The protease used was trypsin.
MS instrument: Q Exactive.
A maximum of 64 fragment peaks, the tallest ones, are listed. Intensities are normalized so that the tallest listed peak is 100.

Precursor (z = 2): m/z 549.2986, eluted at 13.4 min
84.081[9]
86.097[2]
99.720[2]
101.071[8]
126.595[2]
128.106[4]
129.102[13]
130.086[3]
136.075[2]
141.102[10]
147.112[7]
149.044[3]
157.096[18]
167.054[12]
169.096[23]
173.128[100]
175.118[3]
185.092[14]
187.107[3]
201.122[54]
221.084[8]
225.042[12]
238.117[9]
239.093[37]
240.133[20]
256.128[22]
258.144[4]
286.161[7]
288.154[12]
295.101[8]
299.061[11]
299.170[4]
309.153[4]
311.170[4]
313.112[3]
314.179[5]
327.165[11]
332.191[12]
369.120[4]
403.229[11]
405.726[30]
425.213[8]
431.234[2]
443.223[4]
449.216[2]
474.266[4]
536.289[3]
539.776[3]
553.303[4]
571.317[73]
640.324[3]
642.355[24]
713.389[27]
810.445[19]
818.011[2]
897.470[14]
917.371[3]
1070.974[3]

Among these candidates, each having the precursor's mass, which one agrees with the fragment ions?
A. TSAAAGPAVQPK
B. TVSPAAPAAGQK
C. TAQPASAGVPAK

Choice B, TVSPAAPAAGQK.

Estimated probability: 0.99
Explained peaks: {"imm(K-NH3)": 84.081, "imm(Q)": 101.071, "y1-H2O": 129.102, "y1-NH3": 130.086, "int. PA-CO": 141.102, "y1": 147.112, "int. SP-CO": 157.096, "int. PA": 169.096, "a2": 173.128, "int. SP": 185.092, "int. VS": 187.107, "b2": 201.122, "int. SPA-H2O": 238.117, "int. PAA": 240.133, "int. SPA": 256.128, "y2-NH3": 258.144, "y6++": 286.161, "b3": 288.154, "int. AAPA": 311.170, "y3-H2O": 314.179, "int. SPAA": 327.165, "y3": 332.191, "y4": 403.229, "y9++": 405.726, "int. PAAGQ": 425.213, "y5": 474.266, "y6": 571.317, "y7": 642.355, "y8": 713.389, "y9": 810.445, "y10": 897.470}